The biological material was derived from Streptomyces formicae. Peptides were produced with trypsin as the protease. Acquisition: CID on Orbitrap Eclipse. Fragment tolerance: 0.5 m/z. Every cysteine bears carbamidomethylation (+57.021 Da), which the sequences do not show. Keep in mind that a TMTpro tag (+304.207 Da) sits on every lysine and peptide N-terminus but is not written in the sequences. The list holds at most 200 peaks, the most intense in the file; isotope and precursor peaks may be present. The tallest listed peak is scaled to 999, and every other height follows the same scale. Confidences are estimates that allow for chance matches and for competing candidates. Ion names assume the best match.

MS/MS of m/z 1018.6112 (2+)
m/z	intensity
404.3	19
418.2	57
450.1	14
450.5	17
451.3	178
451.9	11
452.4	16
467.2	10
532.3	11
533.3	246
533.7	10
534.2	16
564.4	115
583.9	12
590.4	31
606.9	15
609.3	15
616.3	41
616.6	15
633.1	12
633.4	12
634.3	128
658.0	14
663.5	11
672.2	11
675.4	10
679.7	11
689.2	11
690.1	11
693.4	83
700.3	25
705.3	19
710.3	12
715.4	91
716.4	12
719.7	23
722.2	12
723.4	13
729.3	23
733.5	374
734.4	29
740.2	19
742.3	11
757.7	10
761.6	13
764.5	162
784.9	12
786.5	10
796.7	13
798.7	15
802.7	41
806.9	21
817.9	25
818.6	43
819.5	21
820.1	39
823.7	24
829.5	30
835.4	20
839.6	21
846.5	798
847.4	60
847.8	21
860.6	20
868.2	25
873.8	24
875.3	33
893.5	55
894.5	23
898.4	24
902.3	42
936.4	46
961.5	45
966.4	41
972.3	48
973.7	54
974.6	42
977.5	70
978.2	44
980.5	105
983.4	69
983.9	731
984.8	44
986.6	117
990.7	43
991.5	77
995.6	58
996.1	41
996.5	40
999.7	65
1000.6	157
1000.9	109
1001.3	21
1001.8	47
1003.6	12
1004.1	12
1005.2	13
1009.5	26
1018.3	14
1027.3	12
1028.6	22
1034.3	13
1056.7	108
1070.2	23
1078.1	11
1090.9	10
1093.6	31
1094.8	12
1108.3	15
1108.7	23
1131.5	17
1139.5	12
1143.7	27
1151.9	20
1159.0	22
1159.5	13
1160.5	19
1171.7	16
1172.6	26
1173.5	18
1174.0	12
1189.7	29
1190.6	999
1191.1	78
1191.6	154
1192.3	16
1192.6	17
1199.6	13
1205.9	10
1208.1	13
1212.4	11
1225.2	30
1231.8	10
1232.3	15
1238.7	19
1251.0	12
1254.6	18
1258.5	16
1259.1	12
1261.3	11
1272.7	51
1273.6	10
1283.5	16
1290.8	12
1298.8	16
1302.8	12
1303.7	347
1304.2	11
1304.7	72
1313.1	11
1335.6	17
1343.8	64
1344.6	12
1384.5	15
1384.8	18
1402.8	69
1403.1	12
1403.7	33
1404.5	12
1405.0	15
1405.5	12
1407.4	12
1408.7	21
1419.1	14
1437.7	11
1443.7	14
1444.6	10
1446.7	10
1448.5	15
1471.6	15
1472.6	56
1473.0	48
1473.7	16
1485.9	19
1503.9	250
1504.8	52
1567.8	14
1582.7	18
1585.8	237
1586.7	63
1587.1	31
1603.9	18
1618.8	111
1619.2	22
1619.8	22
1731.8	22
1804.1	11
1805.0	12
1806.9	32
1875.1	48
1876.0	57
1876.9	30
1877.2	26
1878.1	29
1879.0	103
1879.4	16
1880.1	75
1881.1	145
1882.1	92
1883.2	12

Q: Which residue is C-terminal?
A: Lysine, i.e. K.

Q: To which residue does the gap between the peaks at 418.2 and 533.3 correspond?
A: The gap is 115.1, which matches aspartate (D), residue mass 115.0.

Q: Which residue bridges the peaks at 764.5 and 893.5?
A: Peak-to-peak difference 129.0; matches glutamate (E), residue mass 129.0.

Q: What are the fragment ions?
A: b1 at 418.2, y1 at 451.3, b2 at 533.3, y2 at 564.4, b3-18 at 616.3, b3 at 634.3, y3 at 693.4, b4-18 at 715.4, b4-18 13C at 716.4, b4 at 733.5, b4 13C at 734.4, y4 at 764.5, a5 at 818.6, b5 at 846.5, b5 13C at 847.4, y5 at 893.5, y5 13C at 894.5, y6 at 980.5, b7 at 1056.7, y7 at 1093.6, y7 13C at 1094.8, b8 at 1143.7, y8 at 1190.6, b9 at 1272.7, b9 13C at 1273.6, y9 at 1303.7, b10 at 1343.8, y10 at 1402.8, y11 at 1503.9, y11 13C at 1504.8, b12 at 1585.8, b12 13C at 1586.7, y12 at 1618.8

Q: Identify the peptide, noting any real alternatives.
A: LDTVLPLSEAEIK [0.99]

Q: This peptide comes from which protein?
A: Thymidylate kinase (tmk, A0A291QD58), residues 705 to 717.

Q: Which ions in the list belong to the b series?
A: b1, b2, b3, b4, b5, b7, b8, b9, b10 and b12.

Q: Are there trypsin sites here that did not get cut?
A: None were missed.

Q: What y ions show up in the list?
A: y1, y2, y3, y4, y5, y6, y7, y8, y9, y10, y11 and y12.